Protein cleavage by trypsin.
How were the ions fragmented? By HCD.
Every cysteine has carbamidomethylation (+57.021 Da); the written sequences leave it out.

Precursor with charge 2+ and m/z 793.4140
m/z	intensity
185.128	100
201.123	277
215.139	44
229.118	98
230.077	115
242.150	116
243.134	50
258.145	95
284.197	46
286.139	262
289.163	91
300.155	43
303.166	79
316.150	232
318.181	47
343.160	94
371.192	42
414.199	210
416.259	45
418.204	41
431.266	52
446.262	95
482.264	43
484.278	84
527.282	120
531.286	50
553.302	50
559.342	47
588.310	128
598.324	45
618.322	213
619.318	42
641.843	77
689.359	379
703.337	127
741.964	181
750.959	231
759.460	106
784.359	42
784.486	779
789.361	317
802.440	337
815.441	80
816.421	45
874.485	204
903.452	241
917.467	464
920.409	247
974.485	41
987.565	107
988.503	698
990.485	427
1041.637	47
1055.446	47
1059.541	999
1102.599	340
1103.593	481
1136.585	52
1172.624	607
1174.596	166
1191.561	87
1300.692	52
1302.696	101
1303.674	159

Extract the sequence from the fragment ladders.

The uncharged mass of the precursor at m/z 793.4140 (2+) is 1584.813 Da.

Start at 19.018 (water plus a proton) and follow the y series from the C-terminus:
y2 289.163: +270.145 = a mass that would fit N + R
y3 418.204: +129.041 = possibly E
y4 531.286: +113.082 = L/I
y5 618.322: +87.036 = S
y6 689.359: +71.037 = A
y7 802.440: +113.081 = L/I
y8 917.467: +115.027 = D
y9 988.503: +71.036 = A
y10 1059.541: +71.038 = A
y11 1172.624: +113.083 = L/I
y12 1300.692: +128.068 = Q
Subtracting the last y ion from MH+: 285.13 = a mass that would fit E + R, or V + W

b ladder, starting at 1.007 for a proton, read from the N-terminus:
b? 286.139: +285.132 = a mass that would fit E + R, or V + W
b? 414.199: +128.060 = Q
b? 527.282: +113.083 = L/I
b? 598.324: +71.042 = A

Result: [285.132]QLAADLASL[129.041][270.145], incomplete where a mass is shown. L is written for L/I.

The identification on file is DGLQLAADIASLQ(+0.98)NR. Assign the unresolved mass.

285.132: DGL, 285.132 by calculation
129.041: Q(+0.98), 129.043 by calculation
270.145: NR, 270.144 by calculation
Whole peptide: calculated 1584.811 Da, measured 1584.813.

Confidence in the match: 90%
Other possibilities: DGLQLAADIASLQN(+0.98)R, 5%
Labelled peaks under the best match: 185.128 LA internal, 201.123 SL internal, 215.139 LQ(+0.98)-CO internal, 229.118 DI internal, 242.150 LQ internal, 243.134 LQ(+0.98) internal, 258.145 a3, 286.139 b3, 289.163 y2, 300.155 ADI internal, 371.192 LAAD internal, 414.199 b4, 418.204 y3, 527.282 b5, 531.286 y4, 598.324 b6, 618.322 y5, 641.843 y12-H2O^2, 689.359 y6, 802.440 y7, 917.467 y8, 988.503 y9, 1059.541 y10, 1172.624 y11, 1300.692 y12